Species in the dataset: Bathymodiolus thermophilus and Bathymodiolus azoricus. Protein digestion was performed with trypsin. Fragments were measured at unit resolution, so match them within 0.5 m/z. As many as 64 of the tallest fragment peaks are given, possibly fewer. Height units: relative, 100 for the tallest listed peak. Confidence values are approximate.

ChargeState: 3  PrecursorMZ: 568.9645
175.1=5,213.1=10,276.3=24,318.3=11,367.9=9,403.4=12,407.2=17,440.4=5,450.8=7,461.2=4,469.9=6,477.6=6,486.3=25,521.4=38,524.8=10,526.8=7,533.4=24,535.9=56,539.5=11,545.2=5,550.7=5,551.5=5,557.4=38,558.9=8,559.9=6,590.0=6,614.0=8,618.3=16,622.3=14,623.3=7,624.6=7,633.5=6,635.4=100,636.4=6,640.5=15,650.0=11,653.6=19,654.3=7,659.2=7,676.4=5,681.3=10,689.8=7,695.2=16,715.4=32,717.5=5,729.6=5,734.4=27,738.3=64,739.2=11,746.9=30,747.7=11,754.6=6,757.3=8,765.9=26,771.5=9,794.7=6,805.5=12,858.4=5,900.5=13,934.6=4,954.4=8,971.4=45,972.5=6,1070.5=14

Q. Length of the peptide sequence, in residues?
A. It contains 15 residues.

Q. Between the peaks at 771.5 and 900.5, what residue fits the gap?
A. Gap 129.0: glutamate (E), residue mass 129.0.

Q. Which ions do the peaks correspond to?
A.
- y1+, 175.1
- y2+, 276.3
- y3+, 407.2
- y4+, 521.4
- y5+, 635.4
- y5++, 318.3
- y6+, 734.4
- y6++, 367.9
- y7+, 805.5
- y7++, 403.4
- y8+, 934.6
- y9++, 533.4
- y10++, 590.0
- y11++, 633.5
- y12++, 689.8
- y13++, 746.9
- b2+, 213.1
- b4+, 440.4
- b6+, 640.5
- b7+, 771.5
- b8+, 900.5
- b8++, 450.8
- b9++, 486.3
- b10+, 1070.5
- b10++, 535.9
- b12++, 650.0
- b13++, 715.4
- b14++, 765.9
- y5-NH3+, 618.3
- b10-H2O++, 526.8
- y5+ iso1, 636.4

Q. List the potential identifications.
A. VLNLSIMEAVNNMTR [99%]

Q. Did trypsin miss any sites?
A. No, none.